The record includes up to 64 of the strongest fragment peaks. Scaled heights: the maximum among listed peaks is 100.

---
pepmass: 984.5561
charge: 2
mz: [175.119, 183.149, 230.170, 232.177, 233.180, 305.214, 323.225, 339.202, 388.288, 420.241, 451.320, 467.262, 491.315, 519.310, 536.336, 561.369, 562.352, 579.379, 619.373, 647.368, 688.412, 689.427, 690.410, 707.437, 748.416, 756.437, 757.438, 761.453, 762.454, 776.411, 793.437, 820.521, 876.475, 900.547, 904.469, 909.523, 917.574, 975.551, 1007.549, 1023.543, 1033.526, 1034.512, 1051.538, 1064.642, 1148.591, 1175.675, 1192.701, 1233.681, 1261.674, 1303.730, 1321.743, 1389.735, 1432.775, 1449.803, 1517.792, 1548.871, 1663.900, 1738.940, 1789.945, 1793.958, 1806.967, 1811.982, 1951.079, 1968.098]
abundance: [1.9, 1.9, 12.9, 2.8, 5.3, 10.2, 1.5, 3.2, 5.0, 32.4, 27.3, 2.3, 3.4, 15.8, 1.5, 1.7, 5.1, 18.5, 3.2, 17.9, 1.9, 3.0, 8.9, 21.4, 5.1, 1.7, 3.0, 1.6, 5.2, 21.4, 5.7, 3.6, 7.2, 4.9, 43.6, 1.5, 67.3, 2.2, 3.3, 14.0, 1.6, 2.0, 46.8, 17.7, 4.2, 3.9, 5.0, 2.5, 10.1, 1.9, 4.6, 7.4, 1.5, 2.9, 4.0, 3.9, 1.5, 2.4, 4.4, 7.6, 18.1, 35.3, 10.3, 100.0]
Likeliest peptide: (+304.21)-DVQEQFPIQQK(+304.21), confident
Molecular formula: C76[13C]14H144N18[15N]4O26
Precursor error: +0.2 ppm
Backbone bonds with an ion: 10 of 10
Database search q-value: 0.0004
Source protein: Leucine-rich PPR motif-containing protein, mitochondrial (LRPPRC, A0A9F2NB06)
Protein's organism: Python bivittatus
Measured neutral mass: 1967.098 Da
Labelled peaks:
1968.098	precursor
917.574	y5
1051.538	b6
904.469	b5
420.241	b1
451.320	y1
707.437	y3
776.411	b4
579.379	y2
647.368	b3
1064.642	y6
519.310	b2
1023.543	a6
305.214	intact tag
1261.674	b8
690.410	y3-NH3
1389.735	b9
876.475	a5
562.352	y2-NH3
748.416	a4
1192.701	y7
900.547	y5-NH3
1321.743	y8
1148.591	b7
1517.792	b10
1175.675	y7-NH3
1548.871	y10
820.521	y4
491.315	a2
619.373	a3
339.202	int(PIQ)
689.427	y3-H2O
1449.803	y9
1233.681	a8
467.262	int(PIQQ)
975.551	precursor-H2O^2
1034.512	b6-NH3
1303.730	y8-H2O
561.369	y2-H2O
1033.526	b6-H2O
1432.775	y9-NH3

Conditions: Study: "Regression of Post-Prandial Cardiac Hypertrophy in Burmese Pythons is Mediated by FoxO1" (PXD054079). Sampled organism(s): Python bivittatus. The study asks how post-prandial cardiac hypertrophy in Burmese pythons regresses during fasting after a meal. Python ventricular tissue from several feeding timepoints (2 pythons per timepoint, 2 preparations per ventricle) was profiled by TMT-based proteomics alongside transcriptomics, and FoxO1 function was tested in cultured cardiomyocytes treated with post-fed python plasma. Experimental condition: material: heart ventricle tissue; mixed: pooled feeding timepoints (TMT multiplex). Digest: trypsin. Measured on Q Exactive HF-X. Fragments with a clear isotope pattern were recalculated as singly charged ions.